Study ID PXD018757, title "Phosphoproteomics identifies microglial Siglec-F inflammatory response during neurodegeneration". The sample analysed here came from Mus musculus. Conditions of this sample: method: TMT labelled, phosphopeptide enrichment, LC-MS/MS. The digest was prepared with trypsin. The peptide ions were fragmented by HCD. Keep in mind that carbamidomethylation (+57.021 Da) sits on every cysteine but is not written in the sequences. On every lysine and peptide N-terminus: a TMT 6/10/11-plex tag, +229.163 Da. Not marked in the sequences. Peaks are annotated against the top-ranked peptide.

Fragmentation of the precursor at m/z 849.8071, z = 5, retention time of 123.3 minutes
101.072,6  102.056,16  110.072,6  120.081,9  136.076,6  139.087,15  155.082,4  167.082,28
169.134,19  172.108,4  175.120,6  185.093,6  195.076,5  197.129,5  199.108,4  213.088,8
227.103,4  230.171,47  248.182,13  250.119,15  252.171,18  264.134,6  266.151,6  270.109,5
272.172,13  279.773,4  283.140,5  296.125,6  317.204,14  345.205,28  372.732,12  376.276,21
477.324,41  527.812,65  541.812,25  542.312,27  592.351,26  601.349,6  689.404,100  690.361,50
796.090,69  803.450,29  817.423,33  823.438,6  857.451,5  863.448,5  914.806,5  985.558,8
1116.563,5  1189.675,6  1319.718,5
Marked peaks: 376.276 -> y1+ +K, 477.324 -> y2+ +T, 592.351 -> y3+ +D, 689.404 -> y4+ +P, 345.205 -> y4++, 317.204 -> b1+ +S, 690.361 -> b4+ +PFE, 803.450 -> b5+ +I, 985.558 -> b7-H3PO4+, 266.151 -> int. PPA, 283.140 -> int. PGQ, 101.072 -> imm. Q, 102.056 -> imm. E, 120.081 -> imm. F, 230.171 -> intact tag
Interpretation: SPFEIIS[Phospho]PPAS[Phospho]PPEM[Oxidation]TGQRVPSAPGQES[Phospho]PVPDTK (0.35); else SPFEIIS[Phospho]PPASPPEM[Oxidation]TGQRVPS[Phospho]APGQES[Phospho]PVPDTK (0.05); else SPFEIIS[Phospho]PPAS[Phospho]PPEM[Oxidation]TGQRVPS[Phospho]APGQESPVPDTK (0.05)
Positional isomers that this scan does not fully resolve.